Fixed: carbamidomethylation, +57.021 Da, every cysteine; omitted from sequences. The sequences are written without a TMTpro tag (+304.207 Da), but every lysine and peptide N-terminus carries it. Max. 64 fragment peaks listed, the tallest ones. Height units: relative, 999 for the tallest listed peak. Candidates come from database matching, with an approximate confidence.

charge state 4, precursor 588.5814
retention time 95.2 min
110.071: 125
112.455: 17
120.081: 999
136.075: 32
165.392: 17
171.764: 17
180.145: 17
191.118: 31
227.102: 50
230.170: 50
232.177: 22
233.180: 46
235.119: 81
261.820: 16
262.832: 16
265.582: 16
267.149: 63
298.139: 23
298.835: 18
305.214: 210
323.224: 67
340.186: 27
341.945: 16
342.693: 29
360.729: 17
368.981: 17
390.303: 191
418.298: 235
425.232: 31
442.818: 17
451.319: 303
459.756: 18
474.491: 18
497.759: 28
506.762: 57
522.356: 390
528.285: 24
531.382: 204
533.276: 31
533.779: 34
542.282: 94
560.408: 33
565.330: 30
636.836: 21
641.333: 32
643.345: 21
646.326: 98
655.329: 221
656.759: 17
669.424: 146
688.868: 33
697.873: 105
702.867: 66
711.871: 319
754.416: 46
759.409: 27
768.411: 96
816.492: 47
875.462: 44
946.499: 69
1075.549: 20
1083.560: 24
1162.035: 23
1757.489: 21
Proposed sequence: HPYFYAPELLFFAK
Est. probability: 0.99
Precursor error: -2.0 ppm; Intensity explained: 66%; Bonds covered: 9 of 13; Organism: Homo sapiens; Measured neutral mass: 2350.296 Da; Order not shown by the fragments: H1-F4, P7-E8
Fragment matches:
m/z 120.081: imm(F)
m/z 522.356: y2
m/z 711.871: b9++
m/z 451.319: y1
m/z 655.329: b8++
m/z 305.214: intact tag
m/z 669.424: y3
m/z 110.071: imm(H)
m/z 646.326: b8-H2O++
m/z 768.411: b10++
m/z 542.282: b6++
m/z 702.867: b9-H2O++
m/z 506.762: b5++
m/z 227.102: PE internal
m/z 816.492: y4
m/z 533.779: b6-H2O++ 13C
m/z 136.075: imm(Y)
m/z 533.276: b6-H2O++
m/z 425.232: b4++
m/z 342.693: b3-H2O++
m/z 497.759: b5-H2O++
m/z 340.186: PEL internal
m/z 759.409: b10-H2O++
m/z 1083.560: b6
m/z 298.139: APE internal

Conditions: Source organism: Homo sapiens. The digest was prepared with trypsin. Data were collected with HCD fragmentation on Orbitrap Exploris 480.